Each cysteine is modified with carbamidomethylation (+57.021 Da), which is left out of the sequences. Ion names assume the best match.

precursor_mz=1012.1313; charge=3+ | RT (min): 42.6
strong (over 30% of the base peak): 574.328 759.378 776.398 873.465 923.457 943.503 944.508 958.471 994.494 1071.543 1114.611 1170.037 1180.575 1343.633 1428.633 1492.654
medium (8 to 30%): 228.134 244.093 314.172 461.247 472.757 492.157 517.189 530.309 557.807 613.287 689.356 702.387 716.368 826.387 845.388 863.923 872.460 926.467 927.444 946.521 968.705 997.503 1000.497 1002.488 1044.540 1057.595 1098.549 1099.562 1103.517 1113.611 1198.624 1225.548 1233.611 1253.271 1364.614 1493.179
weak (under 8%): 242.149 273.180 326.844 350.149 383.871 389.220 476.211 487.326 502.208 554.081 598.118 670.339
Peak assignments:
y4: 461.247
y5: 574.328
y6: 689.356
y7: 776.398
b8: 845.388
y8: 923.457
b9: 958.471
y9: 994.494
b10: 1071.543
y10: 1180.575
y21-NH3^2: 1225.548
y11: 1343.633
Ranking:
- SLHATGDYLLSSSDDQYWAFSDIQTGR with an M+1 precursor (80%)
- SLHATGDYLLSSSDDQ(deam)YWAFSDIQTGR (10%)
The 1 Da shift has two readings: isotope or deamidation.
Source protein: Pre-mRNA-processing factor 19 (PRPF19, Q9UMS4); Position in protein: 313-339; Protein's organism: Homo sapiens; Precursor neutral mass: 3033.372 Da (M+1 peak)

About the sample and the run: Sampled organism(s): Homo sapiens. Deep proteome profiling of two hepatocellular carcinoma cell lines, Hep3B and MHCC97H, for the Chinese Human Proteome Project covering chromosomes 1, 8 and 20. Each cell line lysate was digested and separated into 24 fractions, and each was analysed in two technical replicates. Sample conditions: run type: fraction series; strain: Hep3B; material: cells; health: hepatocellular carcinoma; method: Q Exactive, data-dependent LC-MS/MS; fraction: fraction 8. Fragmentation type: HCD.